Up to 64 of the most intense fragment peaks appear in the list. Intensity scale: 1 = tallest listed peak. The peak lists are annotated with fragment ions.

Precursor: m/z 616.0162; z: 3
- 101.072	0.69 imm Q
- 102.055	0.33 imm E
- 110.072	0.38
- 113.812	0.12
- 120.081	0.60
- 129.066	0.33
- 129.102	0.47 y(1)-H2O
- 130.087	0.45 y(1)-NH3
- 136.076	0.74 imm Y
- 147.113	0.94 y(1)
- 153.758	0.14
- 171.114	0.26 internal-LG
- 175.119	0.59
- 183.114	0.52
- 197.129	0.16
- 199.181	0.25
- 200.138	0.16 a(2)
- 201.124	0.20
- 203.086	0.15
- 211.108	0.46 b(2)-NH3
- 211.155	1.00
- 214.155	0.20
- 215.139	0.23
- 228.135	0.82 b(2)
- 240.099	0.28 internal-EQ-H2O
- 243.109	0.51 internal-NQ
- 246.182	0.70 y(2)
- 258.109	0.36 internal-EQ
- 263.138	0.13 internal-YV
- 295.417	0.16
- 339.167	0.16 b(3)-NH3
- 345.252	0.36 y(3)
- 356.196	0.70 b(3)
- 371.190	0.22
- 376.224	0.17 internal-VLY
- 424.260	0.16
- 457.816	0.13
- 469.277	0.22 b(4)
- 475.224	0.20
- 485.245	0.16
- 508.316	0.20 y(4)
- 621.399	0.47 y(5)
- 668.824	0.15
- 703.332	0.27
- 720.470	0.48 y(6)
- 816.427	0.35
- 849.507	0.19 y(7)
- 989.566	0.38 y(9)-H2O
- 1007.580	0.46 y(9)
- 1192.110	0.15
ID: INQIEQLGTEVLYVVK (confidence 0.99)
Mods: none | Elemental formula: C84H140N20O26 | Monoisotopic mass: 1845.0248 Da | Error: +1.1 ppm | Bond coverage: 11 of 15 | From protein: Bifunctional riboflavin kinase/FMN adenylyltransferase (ribC, P54575)

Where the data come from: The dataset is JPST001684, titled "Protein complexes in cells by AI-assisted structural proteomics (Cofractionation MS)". The biological material was derived from Bacillus subtilis subsp. subtilis str. 168. Sample details: strain: 168. Proteins were proteolysed with trypsin. Acquisition instrument: Q Exactive.